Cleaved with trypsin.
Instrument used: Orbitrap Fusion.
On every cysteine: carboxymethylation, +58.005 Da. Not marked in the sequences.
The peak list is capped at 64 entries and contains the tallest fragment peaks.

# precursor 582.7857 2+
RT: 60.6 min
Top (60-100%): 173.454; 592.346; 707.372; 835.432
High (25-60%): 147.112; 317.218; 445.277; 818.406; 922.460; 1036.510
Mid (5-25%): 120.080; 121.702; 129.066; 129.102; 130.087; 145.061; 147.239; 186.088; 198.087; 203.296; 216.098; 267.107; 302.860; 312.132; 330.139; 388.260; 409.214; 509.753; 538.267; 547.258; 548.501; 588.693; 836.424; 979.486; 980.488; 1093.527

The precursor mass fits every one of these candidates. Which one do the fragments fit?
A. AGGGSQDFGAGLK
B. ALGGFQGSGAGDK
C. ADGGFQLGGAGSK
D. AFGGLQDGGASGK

Answer A: AGGGSQDFGAGLK.

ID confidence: 0.99
Explained peaks:
imm. F	120.080
b(2)	129.066
y(1)-H2O	129.102
y(1)-NH3	130.087
internal GS	145.061
y(1)	147.112
b(3)	186.088
internal SQ-H2O	198.087
internal SQ	216.098
b(5)-H2O	312.132
y(3)	317.218
b(5)	330.139
y(4)	388.260
y(8)-H2O(2+)	409.214
y(5)	445.277
y(11)-H2O(2+)	509.753
y(12)-H2O(2+)	538.267
y(6)	592.346
y(7)	707.372
y(8)-NH3	818.406
y(8)	835.432
y(9)	922.460
y(10)	979.486
y(10) iso1	980.488
y(11)	1036.510
y(12)	1093.527